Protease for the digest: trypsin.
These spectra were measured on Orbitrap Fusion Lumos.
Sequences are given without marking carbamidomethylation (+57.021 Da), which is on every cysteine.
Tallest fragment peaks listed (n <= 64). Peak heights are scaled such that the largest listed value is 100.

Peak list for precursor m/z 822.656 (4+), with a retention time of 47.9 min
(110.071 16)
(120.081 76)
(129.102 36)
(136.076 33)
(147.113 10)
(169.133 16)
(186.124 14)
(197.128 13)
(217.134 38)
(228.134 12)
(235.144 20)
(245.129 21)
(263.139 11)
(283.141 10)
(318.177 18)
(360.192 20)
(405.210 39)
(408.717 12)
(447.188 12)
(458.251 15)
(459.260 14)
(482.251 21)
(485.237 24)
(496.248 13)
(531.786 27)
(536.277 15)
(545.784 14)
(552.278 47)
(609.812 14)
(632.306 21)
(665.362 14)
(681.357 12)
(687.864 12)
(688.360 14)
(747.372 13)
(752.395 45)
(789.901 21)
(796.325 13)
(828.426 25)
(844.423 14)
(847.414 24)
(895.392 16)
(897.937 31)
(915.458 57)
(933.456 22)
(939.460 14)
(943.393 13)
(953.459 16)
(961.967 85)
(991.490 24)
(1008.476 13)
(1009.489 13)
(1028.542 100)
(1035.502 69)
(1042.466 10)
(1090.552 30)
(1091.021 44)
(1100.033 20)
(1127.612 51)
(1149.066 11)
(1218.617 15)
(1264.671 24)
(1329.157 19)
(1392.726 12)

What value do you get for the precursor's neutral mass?
Neutral mass = 4 × (m/z − 1.00728) = 3286.595 Da.

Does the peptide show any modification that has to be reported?
No modification to report.

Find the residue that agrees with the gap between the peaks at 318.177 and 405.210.
Observed difference: 87.033. Matching residue: serine (S). Residue mass: 87.032.

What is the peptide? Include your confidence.
FPSDGKPVYVQFGATDADQHVLYSIFSGNK
Estimated confidence: 0.99
Not ruled out: none

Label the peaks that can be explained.
immonium H at 110.071, immonium F at 120.081, y1-H2O at 129.102, immonium Y at 136.076, y1 at 147.113, internal-PV-CO at 169.133, internal-GK at 186.124, internal-PV at 197.128, a2 at 217.134, internal-VQ at 228.134, internal-VY-CO at 235.144, b2 at 245.129, internal-VY at 263.139, y3 at 318.177, internal-PVY at 360.192, y4 at 405.210, b4 at 447.188, internal-PVYV at 459.260, internal-PSDGK at 485.237, b9²⁺ at 496.248, b10²⁺ at 545.784, y5 at 552.278, b11²⁺ at 609.812, b6 at 632.306, y6 at 665.362, y12-H2O²⁺ at 687.864, y12-NH3²⁺ at 688.360, b14²⁺ at 747.372, y7 at 752.395, y14²⁺ at 789.901, b8 at 828.426, y15²⁺ at 847.414, y16²⁺ at 897.937, y8 at 915.458, y17²⁺ at 933.456, y18-NH3²⁺ at 953.459, y18²⁺ at 961.967, b9 at 991.490, y9 at 1028.542, y19²⁺ at 1035.502, b10 at 1090.552, y20-NH3²⁺ at 1091.021, y10 at 1127.612, y21²⁺ at 1149.066, b11 at 1218.617, y11 at 1264.671, y12 at 1392.726

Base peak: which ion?
Identity of m/z 1028.542: y9 - the last 9 residues (LYSIFSGNK), charge 1+.

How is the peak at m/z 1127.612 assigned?
You are looking at y10 at m/z 1127.612, which corresponds to the last 10 residues (VLYSIFSGNK), charge 1+.

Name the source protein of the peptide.
Alpha-2-macroglobulin (CLI71_08720, A0A2A6EEH8), residues 830 to 859 (not unique: other genes encoding it, 13).